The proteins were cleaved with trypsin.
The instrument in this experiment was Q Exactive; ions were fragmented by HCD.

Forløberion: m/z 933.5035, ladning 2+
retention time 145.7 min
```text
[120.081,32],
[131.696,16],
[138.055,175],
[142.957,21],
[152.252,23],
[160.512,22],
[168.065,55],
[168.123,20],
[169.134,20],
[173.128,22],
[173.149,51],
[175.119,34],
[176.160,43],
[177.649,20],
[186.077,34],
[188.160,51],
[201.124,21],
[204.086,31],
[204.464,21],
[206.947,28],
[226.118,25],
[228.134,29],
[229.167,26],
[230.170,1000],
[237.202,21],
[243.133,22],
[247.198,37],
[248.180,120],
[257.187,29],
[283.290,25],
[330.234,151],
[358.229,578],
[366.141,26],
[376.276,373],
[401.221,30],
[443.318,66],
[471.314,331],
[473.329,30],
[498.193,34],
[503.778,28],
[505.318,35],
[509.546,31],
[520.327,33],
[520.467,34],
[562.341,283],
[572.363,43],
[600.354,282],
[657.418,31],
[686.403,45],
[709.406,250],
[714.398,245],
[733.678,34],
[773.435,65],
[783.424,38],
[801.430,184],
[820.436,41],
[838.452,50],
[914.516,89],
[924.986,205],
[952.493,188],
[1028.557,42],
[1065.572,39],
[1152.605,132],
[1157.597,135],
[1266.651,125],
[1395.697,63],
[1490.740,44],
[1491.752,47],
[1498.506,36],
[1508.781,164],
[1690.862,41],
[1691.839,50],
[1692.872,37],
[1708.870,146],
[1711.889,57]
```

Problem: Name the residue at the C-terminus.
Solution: Lysine, symbol K.

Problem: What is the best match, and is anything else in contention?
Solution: [TMT6plex]-QLENSLNEFGEK[TMT6plex]
Estimated confidence: 99%

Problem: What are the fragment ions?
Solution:
120.081 → F immonium
173.128 → SL-28 internal
201.124 → SL internal
228.134 → LN internal
230.170 → cleaved tag
243.133 → LE internal
330.234 → a1
358.229 → b1
376.276 → y1
443.318 → a2
471.314 → b2
505.318 → y2
562.341 → y3
572.363 → a3
600.354 → b3
686.403 → a4
709.406 → y4
714.398 → b4
773.435 → a5
783.424 → b5-18
801.430 → b5
820.436 → y5-18
838.452 → y5
914.516 → b6
924.986 → prec-17^2
952.493 → y6
1028.557 → b7
1065.572 → y7
1152.605 → y8
1157.597 → b8
1266.651 → y9
1395.697 → y10
1490.740 → b11
1491.752 → y11-17
1508.781 → y11

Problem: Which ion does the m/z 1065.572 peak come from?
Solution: The annotation at m/z 1065.572 is y7, which stands for the last 7 residues (LNEFGEK), charge 1+.

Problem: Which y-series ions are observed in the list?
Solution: y1, y2, y3, y4, y5, y6, y7, y8, y9, y10 and y11.

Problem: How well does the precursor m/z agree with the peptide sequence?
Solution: By calculation the m/z is 933.5041, which means an error of -0.6 ppm.

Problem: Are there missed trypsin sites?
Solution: There are none.